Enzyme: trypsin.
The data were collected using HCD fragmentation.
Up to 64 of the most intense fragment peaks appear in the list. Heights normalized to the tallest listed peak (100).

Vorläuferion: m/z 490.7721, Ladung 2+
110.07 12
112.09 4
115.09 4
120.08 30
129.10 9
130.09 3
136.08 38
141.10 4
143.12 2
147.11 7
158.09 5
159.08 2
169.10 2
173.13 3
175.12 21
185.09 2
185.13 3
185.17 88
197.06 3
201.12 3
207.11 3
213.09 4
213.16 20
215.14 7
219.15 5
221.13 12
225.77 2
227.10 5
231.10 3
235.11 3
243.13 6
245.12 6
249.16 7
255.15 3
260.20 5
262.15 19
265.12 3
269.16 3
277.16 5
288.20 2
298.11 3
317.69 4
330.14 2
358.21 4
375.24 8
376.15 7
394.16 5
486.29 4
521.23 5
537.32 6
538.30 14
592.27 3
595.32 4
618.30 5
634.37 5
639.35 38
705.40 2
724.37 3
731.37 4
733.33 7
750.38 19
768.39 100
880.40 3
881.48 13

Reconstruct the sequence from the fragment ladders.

Given a precursor m/z of 490.7721 and a charge of 2+, the neutral mass equals 979.530 Da.

y fragments, read from the C-terminus, starting with one water and one proton (19.018):
y1 175.12: +156.10 = R
y2 262.15: +87.03 = S
y3 375.24: +113.09 = L/I
y4 538.30: +163.06 = Y
y5 639.35: +101.05 = T
y6 768.39: +129.04 = E
y7 881.48: +113.09 = L/I
Intact peptide (MH+) less the final y ion: 99.06 = V

The peptide that matches is VIETYISR, with a calculated mass of 979.534 Da. The ladders do not distinguish L from I.

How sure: 99%
Peak assignments: y1 175.12, y2 262.15, y3 375.24, y4 538.30, y5 639.35, y6 768.39, y7 881.48, b2 213.16, y1-NH3 158.09, y2-NH3 245.12, y3-NH3 358.21, y6-H2O 750.38, a2 185.17, int(IS-CO) 173.13, int(IS) 201.12, int(ET-H2O) 213.09, int(IE-CO) 215.14, int(ET) 231.10, int(IE) 243.13, int(YI-CO) 249.16, int(TY) 265.12, int(YI) 277.16, int(ETY-H2O) 376.15, int(ETY) 394.16, R-NH3 immonium 112.09, Y immonium 136.08